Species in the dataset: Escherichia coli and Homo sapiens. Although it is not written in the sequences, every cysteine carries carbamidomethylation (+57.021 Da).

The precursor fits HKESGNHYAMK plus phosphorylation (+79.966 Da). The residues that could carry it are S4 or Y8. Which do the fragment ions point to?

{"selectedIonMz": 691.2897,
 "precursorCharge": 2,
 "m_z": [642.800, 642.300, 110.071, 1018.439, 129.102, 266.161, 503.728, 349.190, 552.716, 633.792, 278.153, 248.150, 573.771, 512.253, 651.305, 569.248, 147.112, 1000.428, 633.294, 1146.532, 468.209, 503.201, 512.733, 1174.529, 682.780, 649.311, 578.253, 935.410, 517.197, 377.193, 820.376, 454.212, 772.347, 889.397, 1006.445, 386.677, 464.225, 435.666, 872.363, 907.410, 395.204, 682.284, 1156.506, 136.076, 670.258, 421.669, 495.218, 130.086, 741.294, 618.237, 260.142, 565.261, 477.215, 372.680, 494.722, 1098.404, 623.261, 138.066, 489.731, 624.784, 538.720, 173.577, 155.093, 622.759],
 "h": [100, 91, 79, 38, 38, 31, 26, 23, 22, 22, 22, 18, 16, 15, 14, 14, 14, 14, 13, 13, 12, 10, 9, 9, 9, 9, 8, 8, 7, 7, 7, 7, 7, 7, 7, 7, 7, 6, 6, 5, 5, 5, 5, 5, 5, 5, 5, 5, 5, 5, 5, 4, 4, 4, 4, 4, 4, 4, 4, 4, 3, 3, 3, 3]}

The site of modification is S4; the peptide is HKES(+79.97)GNHYAMK. Modification at S4 explains y4 at 512.253, y5 at 649.311 and y7 at 820.376; modification at Y8 does not.

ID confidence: 99%
Fragment annotation:
y1: 147.112
y2: 278.153
y3: 349.190
y4: 512.253
y5: 649.311
y7: 820.376
y10++: 622.759
b2: 266.161
b3: 395.204
b7++: 435.666
b8++: 517.197
b9++: 552.716
b10++: 618.237
y1-H2O: 129.102
y1-NH3: 130.086
y2-H2O: 260.142
y8-H3PO4: 889.397
y9-H3PO4: 1018.439
y9-H2O: 1098.404
y10-H3PO4: 1146.532
y10-H3PO4++: 573.771
b2-H2O: 248.150
b3-H2O: 377.193
b4-H3PO4: 464.225
b7-H3PO4: 772.347
b7-H3PO4++: 386.677
b8-H3PO4: 935.410
b8-H3PO4++: 468.209
b9-H3PO4: 1006.445
b9-H3PO4++: 503.728
b10-H3PO4++: 569.248
precursor-H3PO4++: 642.300
precursor-H2O++: 682.284
precursor-NH3++: 682.780
int. HYAM: 503.201
Imm-H: 110.071
Imm-Y: 136.076
y10++ 13C: 623.261
precursor-H3PO4++ 13C: 642.800